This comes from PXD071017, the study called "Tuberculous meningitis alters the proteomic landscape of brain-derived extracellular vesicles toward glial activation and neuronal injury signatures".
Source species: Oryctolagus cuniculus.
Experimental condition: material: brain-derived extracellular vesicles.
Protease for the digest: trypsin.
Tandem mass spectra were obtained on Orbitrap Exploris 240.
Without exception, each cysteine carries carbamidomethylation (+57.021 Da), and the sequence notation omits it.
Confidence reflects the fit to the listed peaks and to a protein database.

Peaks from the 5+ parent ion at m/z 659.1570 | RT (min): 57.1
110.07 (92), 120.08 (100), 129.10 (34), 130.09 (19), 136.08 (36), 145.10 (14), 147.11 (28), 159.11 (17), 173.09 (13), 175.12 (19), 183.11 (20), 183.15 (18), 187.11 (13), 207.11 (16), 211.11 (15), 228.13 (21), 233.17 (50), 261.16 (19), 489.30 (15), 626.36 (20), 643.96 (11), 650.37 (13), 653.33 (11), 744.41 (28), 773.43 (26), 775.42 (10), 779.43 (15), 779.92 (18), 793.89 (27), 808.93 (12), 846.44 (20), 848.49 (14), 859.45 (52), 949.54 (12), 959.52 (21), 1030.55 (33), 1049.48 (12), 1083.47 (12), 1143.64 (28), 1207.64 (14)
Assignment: LNSVQNSERPLFLVHPIEGSTTVFHSLAAK
Conf.: toss-up, 60%
Measured neutral mass: 3290.749 Da
Matched peaks:
110.07	immonium H
120.08	immonium F
129.10	y1-H2O
130.09	y1-NH3
145.10	y3^2
147.11	y1
159.11	SV-CO internal
187.11	SV internal
211.11	b2-NH3
228.13	b2
489.30	y5
626.36	y6
773.43	y7
779.43	y15^2
859.45	b15-NH3^2
Another precursor seems to contribute: LFTESTGVLALEDKELGR, 3+, precursor 660.02. Ions: y1 175.12, b2 261.16, y7 846.44, y8 959.52, y9 1030.55, y10 1143.64